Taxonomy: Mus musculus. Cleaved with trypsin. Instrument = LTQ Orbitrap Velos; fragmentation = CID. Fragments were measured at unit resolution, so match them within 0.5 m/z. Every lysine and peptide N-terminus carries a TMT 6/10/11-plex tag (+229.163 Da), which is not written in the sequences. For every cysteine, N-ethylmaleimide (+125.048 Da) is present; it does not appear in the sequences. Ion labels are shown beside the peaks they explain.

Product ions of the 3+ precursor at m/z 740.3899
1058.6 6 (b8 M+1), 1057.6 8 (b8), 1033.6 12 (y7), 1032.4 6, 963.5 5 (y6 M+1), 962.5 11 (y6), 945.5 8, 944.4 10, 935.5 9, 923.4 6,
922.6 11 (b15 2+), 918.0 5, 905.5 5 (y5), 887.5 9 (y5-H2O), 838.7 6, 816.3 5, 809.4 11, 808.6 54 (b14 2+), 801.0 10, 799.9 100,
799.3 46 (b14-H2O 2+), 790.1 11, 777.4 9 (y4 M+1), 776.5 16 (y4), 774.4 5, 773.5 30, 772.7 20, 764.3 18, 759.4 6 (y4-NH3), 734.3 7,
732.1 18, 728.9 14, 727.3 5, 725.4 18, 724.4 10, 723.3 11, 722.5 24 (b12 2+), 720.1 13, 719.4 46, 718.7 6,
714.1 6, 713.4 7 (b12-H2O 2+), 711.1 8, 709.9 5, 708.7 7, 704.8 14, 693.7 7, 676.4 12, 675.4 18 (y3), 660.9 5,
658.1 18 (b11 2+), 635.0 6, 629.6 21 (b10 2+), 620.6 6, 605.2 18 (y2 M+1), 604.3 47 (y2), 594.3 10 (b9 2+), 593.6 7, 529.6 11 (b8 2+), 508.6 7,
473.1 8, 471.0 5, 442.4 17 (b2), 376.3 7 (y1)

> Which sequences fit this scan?
VLPM[+15.9949]NTGVEAGETACK, probability 99%

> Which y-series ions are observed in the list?
y1, y2, y3, y4, y5, y6 and y7.

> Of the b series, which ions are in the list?
b2, b8, b9, b10, b11, b12, b14 and b15.